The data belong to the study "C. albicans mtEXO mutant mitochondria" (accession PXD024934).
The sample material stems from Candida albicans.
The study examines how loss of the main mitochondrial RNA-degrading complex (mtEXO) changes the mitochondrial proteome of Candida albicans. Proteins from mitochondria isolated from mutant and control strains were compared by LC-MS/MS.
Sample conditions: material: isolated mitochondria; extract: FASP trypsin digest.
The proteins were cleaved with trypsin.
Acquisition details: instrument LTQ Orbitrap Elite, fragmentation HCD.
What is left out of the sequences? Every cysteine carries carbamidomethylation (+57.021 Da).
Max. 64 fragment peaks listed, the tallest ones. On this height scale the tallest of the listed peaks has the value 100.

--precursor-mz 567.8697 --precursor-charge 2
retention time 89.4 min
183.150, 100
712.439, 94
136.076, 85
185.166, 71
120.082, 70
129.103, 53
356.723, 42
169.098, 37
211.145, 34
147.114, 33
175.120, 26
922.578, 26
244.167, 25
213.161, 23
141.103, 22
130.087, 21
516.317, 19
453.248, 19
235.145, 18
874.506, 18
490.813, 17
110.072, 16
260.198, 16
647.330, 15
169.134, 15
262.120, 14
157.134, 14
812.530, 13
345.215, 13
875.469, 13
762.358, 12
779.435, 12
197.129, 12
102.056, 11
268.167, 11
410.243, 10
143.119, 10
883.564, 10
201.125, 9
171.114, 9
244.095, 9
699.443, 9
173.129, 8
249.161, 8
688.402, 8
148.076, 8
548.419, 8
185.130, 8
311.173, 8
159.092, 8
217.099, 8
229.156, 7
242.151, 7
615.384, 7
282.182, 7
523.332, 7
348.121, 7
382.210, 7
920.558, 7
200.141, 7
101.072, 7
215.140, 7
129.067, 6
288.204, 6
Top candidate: IVPLPVANAIK (near certain, 99%)
Modified residues: none
Calculated monoisotopic mass: 1133.7172 Da
Bond coverage: 6 of 10
Source protein: Small ribosomal subunit protein uS19m (CAALFM_CR07760WA, A0A1D8PTL2)
Residues: 19-29
Protein's organism: Candida albicans
Neutral mass: 1133.725 Da
Fragment ions: 712.439 y7, 185.166 a2, 129.103 y1-H2O, 356.723 y7^2+, 147.114 y1, 922.578 y9, 213.161 b2, 130.087 y1-NH3, 516.317 y5, 453.248 int PVANA, 260.198 y2, 268.167 int PVA, 615.384 y6, 382.210 int PVAN